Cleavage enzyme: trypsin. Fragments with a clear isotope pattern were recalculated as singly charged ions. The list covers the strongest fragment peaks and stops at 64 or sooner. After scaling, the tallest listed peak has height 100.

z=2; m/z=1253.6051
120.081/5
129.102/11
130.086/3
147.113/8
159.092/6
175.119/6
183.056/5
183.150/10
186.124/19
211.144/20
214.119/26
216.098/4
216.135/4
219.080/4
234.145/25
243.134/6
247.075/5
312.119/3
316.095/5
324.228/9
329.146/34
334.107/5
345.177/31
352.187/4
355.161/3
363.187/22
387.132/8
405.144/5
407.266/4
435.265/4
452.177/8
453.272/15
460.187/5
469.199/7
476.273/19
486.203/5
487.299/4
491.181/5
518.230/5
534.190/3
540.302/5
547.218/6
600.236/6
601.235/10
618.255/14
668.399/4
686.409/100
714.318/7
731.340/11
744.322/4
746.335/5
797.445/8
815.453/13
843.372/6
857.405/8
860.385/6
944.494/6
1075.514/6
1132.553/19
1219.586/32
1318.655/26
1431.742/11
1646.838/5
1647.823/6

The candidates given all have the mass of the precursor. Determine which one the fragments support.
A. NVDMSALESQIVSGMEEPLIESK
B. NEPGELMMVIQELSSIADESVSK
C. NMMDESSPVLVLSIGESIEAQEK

A
Matched b and y fragment ions: 19 for A, 2 for B and 1 for C.

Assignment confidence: secure, 99%
Assigned peaks:
129.102	y1-H2O
130.086	y1-NH3
147.113	y1
183.150	int(PL-CO)
186.124	a2
211.144	int(PL)
214.119	b2
216.098	int(SQ)
216.135	y2-H2O
219.080	int(MS)
234.145	y2
243.134	int(LE)
247.075	int(DM)
312.119	b3-NH3
316.095	int(DMS-H2O)
324.228	int(PLI)
329.146	b3
334.107	int(DMS)
345.177	y3-H2O
363.187	y3
405.144	int(DMSA)
453.272	int(EPLI)
460.187	b4
476.273	y4
540.302	int(PLIES)
547.218	b5
601.235	b6-NH3
618.255	b6
668.399	y6-H2O
686.409	y6
714.318	b7-NH3
731.340	b7
797.445	y7-H2O
815.453	y7
860.385	b8
944.494	y8
1132.553	y10
1219.586	y11
1318.655	y12
1431.742	y13
1646.838	y15